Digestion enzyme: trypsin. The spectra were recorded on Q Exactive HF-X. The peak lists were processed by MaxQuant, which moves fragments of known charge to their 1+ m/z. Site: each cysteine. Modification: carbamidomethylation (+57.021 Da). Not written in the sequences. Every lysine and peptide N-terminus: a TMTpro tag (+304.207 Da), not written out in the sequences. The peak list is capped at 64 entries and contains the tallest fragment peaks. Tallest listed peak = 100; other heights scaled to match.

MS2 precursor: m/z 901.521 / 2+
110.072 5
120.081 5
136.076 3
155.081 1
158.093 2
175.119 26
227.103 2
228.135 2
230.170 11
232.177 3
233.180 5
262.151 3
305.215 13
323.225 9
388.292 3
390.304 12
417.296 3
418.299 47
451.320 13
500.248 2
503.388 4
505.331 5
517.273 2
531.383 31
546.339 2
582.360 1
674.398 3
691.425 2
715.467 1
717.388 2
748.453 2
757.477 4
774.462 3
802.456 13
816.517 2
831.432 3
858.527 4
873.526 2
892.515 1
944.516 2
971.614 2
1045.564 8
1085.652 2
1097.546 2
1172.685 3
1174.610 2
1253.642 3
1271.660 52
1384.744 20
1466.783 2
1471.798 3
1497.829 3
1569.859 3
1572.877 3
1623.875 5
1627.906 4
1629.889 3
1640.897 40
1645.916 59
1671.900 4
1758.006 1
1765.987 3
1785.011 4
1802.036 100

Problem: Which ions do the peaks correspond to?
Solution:
175.119 → y1
517.273 → y4
717.388 → y6
831.432 → y7
944.516 → y8
1045.564 → y9
1174.610 → y10
1271.660 → y11
1384.744 → y12
418.299 → b1
531.383 → b2
757.477 → b4
858.527 → b5
971.614 → b6
1085.652 → b7
1172.685 → b8
158.093 → y1-NH3
500.248 → y4-NH3
1253.642 → y11-H2O
390.304 → a1
503.388 → a2
892.515 → parent-H2O^2+
1802.036 → parent
227.103 → int. PE
228.135 → int. IN
305.215 → cleaved tag

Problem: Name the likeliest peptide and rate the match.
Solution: LLPETINSINLDR
Estimated confidence: very high